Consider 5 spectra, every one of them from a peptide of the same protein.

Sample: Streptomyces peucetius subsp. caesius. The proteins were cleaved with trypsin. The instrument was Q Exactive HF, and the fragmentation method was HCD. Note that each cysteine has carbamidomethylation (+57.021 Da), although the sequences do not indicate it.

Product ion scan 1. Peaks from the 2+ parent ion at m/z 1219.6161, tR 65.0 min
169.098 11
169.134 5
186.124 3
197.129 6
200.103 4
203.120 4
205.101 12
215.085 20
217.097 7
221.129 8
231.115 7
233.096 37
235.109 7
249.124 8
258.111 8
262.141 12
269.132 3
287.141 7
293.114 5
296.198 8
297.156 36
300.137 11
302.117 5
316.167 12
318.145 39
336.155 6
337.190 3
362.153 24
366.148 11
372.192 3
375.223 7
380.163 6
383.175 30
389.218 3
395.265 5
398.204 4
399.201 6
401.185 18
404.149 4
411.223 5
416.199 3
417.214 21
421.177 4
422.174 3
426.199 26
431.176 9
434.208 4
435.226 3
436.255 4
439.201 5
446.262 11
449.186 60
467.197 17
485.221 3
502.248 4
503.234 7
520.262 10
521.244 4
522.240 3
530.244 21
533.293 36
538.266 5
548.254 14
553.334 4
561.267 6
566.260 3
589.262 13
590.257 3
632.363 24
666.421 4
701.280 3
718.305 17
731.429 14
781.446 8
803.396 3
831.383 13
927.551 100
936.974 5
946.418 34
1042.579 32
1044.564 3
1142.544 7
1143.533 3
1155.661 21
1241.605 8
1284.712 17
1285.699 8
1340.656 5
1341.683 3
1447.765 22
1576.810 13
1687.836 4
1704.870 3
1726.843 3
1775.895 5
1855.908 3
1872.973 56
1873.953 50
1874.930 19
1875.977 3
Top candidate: MTFSVPAQEYELDPVVVSALDK, probability 0.99
Peak labels: 262.141 (y2) | 375.223 (y3) | 446.262 (y4) | 533.293 (y5) | 632.363 (y6) | 731.429 (y7) | 927.551 (y9) | 1042.579 (y10) | 1155.661 (y11) | 1284.712 (y12) | 1447.765 (y13) | 1576.810 (y14) | 1704.870 (y15) | 1775.895 (y16) | 1872.973 (y17) | 936.974 (y17++) | 233.096 (b2) | 380.163 (b3) | 467.197 (b4) | 566.260 (b5) | 1687.836 (y15-NH3) | 1855.908 (y17-NH3) | 215.085 (b2-H2O) | 362.153 (b3-H2O) | 449.186 (b4-H2O) | 548.254 (b5-H2O) | 205.101 (a2) | 439.201 (a4) | 538.266 (a5) | 169.098 (int PA) | 169.134 (int VP-CO) | 197.129 (int VP) | 200.103 (int AQ) | 217.097 (int FS-H2O) | 221.129 (int TF-CO) | 231.115 (int TF-H2O) | 235.109 (int FS) | 249.124 (int TF) | 258.111 (int QE) | 293.114 (int EY) | 296.198 (int PVV) | 297.156 (int PAQ) | 318.145 (int TFS-H2O) | 336.155 (int TFS) | 395.265 (int PVVV) | 411.223 (int DPVV) | 426.199 (int PAQE) | 435.226 (int TFSV) | 553.334 (int PVVVSA) | 589.262 (int PAQEY) | 718.305 (int PAQEYE)

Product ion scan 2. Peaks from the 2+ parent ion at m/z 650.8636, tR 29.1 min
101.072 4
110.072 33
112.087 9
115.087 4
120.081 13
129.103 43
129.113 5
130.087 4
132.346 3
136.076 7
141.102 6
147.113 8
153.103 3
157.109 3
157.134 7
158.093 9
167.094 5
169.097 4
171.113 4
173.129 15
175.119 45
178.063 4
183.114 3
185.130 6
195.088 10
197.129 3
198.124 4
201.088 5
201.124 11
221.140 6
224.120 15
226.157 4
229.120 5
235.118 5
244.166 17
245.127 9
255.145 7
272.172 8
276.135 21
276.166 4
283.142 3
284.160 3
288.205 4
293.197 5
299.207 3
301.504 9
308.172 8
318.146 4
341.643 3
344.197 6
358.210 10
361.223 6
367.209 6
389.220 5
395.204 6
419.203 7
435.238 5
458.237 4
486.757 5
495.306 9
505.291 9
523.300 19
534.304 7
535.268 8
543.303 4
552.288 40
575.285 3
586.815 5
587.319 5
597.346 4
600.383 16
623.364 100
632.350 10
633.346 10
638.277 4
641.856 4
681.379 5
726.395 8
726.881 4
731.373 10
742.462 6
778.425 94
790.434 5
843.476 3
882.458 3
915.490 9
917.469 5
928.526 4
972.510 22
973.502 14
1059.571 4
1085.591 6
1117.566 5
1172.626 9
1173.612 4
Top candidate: KSIGHPFVYPR, probability 0.99
Peak labels: 175.119 (y1) | 272.172 (y2) | 435.238 (y3) | 534.304 (y4) | 681.379 (y5) | 778.425 (y6) | 915.490 (y7) | 972.510 (y8) | 486.757 (y8++) | 1085.591 (y9) | 543.303 (y9++) | 1172.626 (y10) | 586.815 (y10++) | 523.300 (b5) | 157.109 (y1-H2O) | 158.093 (y1-NH3) | 255.145 (y2-NH3) | 198.124 (b2-H2O) | 505.291 (b5-H2O) | 495.306 (a5) | 641.856 (precursor-H2O++) | 308.172 (int IGH) | 344.197 (int PFV) | 395.204 (int SIGH) | 110.072 (immonium H) | 112.087 (immonium R-NH3) | 120.081 (immonium F) | 129.113 (immonium R) | 136.076 (immonium Y) | 587.319 (y10++ M+1)

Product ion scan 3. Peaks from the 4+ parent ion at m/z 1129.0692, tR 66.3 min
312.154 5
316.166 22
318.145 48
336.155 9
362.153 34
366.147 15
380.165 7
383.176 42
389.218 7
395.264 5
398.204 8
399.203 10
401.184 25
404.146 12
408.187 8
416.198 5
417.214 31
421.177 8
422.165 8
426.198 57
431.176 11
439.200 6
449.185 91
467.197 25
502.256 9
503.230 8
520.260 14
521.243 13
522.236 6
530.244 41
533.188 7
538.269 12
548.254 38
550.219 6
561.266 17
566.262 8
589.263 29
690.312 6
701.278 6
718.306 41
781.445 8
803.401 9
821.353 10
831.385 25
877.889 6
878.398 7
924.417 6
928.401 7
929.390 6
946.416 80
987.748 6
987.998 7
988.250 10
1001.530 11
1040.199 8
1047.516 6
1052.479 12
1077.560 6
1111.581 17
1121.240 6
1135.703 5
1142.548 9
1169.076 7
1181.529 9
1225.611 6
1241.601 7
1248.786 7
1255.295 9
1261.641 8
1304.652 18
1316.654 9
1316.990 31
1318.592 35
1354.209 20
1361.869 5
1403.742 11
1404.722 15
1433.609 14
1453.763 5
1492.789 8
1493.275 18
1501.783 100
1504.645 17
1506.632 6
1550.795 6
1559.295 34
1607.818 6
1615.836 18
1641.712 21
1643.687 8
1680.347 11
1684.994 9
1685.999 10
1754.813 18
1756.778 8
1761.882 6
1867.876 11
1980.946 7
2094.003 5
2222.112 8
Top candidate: MTFSVPAQEYELDPVVVSALDKLLILHADHEQNCSTSTVR, probability 0.99
Peak labels: 924.417 (y8) | 1052.479 (y9) | 1181.529 (y10) | 1318.592 (y11) | 1433.609 (y12) | 1504.645 (y13) | 1641.712 (y14) | 821.353 (y14++) | 1754.813 (y15) | 877.889 (y15++) | 1867.876 (y16) | 1980.946 (y17) | 2094.003 (y18) | 1047.516 (y18++) | 2222.112 (y19) | 1111.581 (y19++) | 1169.076 (y20++) | 1225.611 (y21++) | 1304.652 (y23++) | 1354.209 (y24++) | 1403.742 (y25++) | 1501.783 (y27++) | 1001.530 (y27+++) | 1559.295 (y28++) | 1615.836 (y29++) | 1077.560 (y29+++) | 1680.347 (y30++) | 1761.882 (y31++) | 1316.654 (y35+++) | 380.165 (b3) | 467.197 (b4) | 566.262 (b5) | 1492.789 (y27-H2O++) | 1493.275 (y27-NH3++) | 1550.795 (y28-NH3++) | 362.153 (b3-H2O) | 449.185 (b4-H2O) | 548.254 (b5-H2O) | 439.200 (a4) | 538.269 (a5) | 312.154 (int DPV) | 318.145 (int TFS-H2O) | 336.155 (int TFS) | 395.264 (int PVVV) | 426.198 (int PAQE) | 589.263 (int PAQEY) | 718.306 (int PAQEYE) | 878.398 (y15++ M+1) | 1316.990 (y35+++ M+1)

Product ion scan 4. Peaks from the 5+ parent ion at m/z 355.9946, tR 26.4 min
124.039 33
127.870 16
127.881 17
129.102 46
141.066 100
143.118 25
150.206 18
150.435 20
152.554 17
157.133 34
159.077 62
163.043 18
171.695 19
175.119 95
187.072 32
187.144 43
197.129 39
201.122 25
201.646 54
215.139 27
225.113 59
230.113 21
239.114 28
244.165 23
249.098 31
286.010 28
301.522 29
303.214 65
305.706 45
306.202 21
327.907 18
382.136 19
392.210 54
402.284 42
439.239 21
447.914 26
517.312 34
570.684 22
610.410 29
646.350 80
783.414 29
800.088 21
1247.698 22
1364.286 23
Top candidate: GEITQHTLLHEDVKR, probability 0.99
Peak labels: 175.119 (y1) | 303.214 (y2) | 402.284 (y3) | 201.646 (y3++) | 517.312 (y4) | 646.350 (y5) | 783.414 (y6) | 392.210 (y6++) | 1247.698 (y10) | 187.072 (b2) | 159.077 (a2) | 382.136 (int HED)

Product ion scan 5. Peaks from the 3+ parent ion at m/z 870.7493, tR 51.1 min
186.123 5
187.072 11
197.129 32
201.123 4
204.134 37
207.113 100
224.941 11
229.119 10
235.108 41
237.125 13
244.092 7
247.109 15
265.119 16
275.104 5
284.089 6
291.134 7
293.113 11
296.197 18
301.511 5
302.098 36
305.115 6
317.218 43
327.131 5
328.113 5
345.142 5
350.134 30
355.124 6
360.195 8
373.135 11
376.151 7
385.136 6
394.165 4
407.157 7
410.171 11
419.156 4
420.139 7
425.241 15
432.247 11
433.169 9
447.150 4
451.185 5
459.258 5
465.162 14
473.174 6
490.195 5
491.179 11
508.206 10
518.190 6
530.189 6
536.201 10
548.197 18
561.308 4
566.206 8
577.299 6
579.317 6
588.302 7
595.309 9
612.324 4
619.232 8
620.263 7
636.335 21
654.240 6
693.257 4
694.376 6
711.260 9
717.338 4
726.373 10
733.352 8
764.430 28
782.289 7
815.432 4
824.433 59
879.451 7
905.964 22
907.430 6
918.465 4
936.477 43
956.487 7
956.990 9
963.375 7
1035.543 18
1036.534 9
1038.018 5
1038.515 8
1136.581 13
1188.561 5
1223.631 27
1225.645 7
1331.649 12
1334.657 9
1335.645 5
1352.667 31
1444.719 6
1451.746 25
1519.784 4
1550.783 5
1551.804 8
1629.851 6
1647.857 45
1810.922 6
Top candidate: YADGEYTYPVVESTVGDKGFDIGK, probability 0.99
Peak labels: 204.134 (y2) | 317.218 (y3) | 432.247 (y4) | 579.317 (y5) | 636.335 (y6) | 764.430 (y7) | 879.451 (y8) | 936.477 (y9) | 1035.543 (y10) | 1136.581 (y11) | 1223.631 (y12) | 612.324 (y12++) | 1352.667 (y13) | 1451.746 (y14) | 726.373 (y14++) | 1647.857 (y16) | 824.433 (y16++) | 1810.922 (y17) | 905.964 (y17++) | 956.487 (y18++) | 1038.018 (y19++) | 1188.561 (y22++) | 235.108 (b2) | 350.134 (b3) | 407.157 (b4) | 536.201 (b5) | 963.375 (b8) | 186.123 (y2-H2O) | 561.308 (y5-H2O) | 918.465 (y9-H2O) | 1334.657 (y13-H2O) | 1335.645 (y13-NH3) | 1629.851 (y16-H2O) | 815.432 (y16-H2O++) | 518.190 (b5-H2O) | 782.289 (b7-H2O) | 207.113 (a2) | 508.206 (a5) | 187.072 (int AD) | 197.129 (int PV) | 201.123 (int TV) | 229.119 (int VE) | 237.125 (int YT-CO) | 244.092 (int ADG) | 247.109 (int YT-H2O) | 265.119 (int YT) | 275.104 (int EY-H2O) | 284.089 (int DGE-H2O) | 293.113 (int EY) | 296.197 (int PVV) | 302.098 (int DGE) | 360.195 (int YPV) | 373.135 (int ADGE) | 425.241 (int PVVE) | 451.185 (int GEYT) | 459.258 (int YPVV) | 465.162 (int DGEY) | 956.990 (y18++ M+1) | 1038.515 (y19++ M+1)

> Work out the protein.
Citrate synthase (OGH68_12335, A0ABY6I8L1).

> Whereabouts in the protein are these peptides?
YADGEYTYPVVESTVGDKGFDIGK (10-33), GEITQHTLLHEDVKR (106-120), KSIGHPFVYPR (179-189), MTFSVPAQEYELDPVVVSALDK (201-222), MTFSVPAQEYELDPVVVSALDKLLILHADHEQNCSTSTVR (201-240).

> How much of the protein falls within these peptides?
Covered residues: 90/429 (21%).